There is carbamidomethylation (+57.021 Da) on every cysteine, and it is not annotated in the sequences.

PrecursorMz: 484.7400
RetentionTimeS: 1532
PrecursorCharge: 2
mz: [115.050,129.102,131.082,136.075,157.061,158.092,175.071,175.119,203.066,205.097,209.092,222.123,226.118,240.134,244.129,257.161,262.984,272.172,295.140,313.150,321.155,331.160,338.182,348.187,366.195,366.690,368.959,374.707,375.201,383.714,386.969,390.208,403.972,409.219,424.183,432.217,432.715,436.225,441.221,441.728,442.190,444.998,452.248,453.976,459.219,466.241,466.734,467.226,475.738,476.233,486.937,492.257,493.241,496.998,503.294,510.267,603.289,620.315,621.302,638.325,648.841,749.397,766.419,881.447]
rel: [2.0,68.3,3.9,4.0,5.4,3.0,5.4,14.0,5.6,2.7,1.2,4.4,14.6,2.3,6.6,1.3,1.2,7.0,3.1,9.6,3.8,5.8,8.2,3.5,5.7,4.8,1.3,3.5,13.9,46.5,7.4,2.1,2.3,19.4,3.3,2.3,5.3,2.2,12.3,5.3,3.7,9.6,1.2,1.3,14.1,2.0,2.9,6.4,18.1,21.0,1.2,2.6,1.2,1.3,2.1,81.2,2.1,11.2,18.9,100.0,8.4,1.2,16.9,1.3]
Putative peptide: SDKQTAYR
P(correct): 90%
PTMs: none; Chemical formula: C40H65N13O15; Calculated monoisotopic mass: 967.4723 Da; Precursor error: -7.1 ppm; Cleavages seen: 7 of 7; Protein: Tektin-3 (TEKT3, Q9BXF9); Protein positions: 259-266; Protein's organism: Homo sapiens; Observed mass: 967.465 Da; Residues whose order the peaks leave open: none
Peak labels: 175.119 [y1+] | 338.182 [y2+] | 409.219 [y3+] | 510.267 [y4+] | 638.325 [y5+] | 766.419 [y6+] | 383.714 [y6++] | 881.447 [y7+] | 203.066 [b2+] | 331.160 [b3+] | 459.219 [b4+] | 158.092 [y1-NH3+] | 321.155 [y2-NH3+] | 492.257 [y4-H2O+] | 493.241 [y4-NH3+] | 620.315 [y5-H2O+] | 621.302 [y5-NH3+] | 749.397 [y6-NH3+] | 374.707 [y6-H2O++] | 375.201 [y6-NH3++] | 432.217 [y7-H2O++] | 432.715 [y7-NH3++] | 313.150 [b3-H2O+] | 442.190 [b4-NH3+] | 175.071 [a2+] | 475.738 [parent-H2O++] | 476.233 [parent-NH3++] | 244.129 [internal DK] | 257.161 [internal KQ] | 136.075 [imm Y]

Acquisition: The sample was prepared from Homo sapiens. MS2 fragmentation method: HCD.